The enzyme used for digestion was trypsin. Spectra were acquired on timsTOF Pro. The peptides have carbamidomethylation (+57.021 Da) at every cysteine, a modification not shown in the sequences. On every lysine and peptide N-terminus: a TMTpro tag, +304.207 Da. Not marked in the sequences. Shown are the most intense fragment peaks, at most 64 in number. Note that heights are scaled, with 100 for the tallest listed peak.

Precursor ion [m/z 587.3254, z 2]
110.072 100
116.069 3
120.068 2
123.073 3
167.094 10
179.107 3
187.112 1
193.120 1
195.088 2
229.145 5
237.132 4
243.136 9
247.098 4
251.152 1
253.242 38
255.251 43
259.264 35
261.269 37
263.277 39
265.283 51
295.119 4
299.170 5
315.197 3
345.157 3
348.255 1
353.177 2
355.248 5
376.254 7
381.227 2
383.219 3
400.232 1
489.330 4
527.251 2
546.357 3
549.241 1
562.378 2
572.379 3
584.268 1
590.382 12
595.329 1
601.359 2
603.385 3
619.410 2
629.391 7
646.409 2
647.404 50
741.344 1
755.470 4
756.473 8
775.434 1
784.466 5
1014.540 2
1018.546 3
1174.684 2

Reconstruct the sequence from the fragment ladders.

The precursor, m/z 587.3254 with charge state 2+, has neutral mass 1172.636 Da.

The b-ion series, read from the N-terminus, with a start of 1.007 (one proton):
b1 376.254: +375.247 = A with the terminal +304.21
b2 489.330: +113.076 = L/I
b3 590.382: +101.052 = T
b4 647.404: +57.022 = G
b5 784.466: +137.062 = H
How far from the last b ion to MH+ minus water? 371.17 = an unassigned stretch

Sequence with mass gaps: ALTGH<371.17>. Any L could be I.

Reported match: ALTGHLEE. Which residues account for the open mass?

371.17 Da is LEE, whose residues add up to 371.169.
Calculated mass 1172.636 Da; observed 1172.636 Da.

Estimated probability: 95%
Peak annotations: 110.072 is imm. H | 348.255 is a1+ | 376.254 is b1+ | 489.330 is b2+ | 527.251 is y4+ | 562.378 is a3+ | 572.379 is b3-H2O+ | 584.268 is y5+ | 590.382 is b3+ | 619.410 is a4+ | 629.391 is b4-H2O+ | 647.404 is b4+ | 756.473 is a5+ | 784.466 is b5+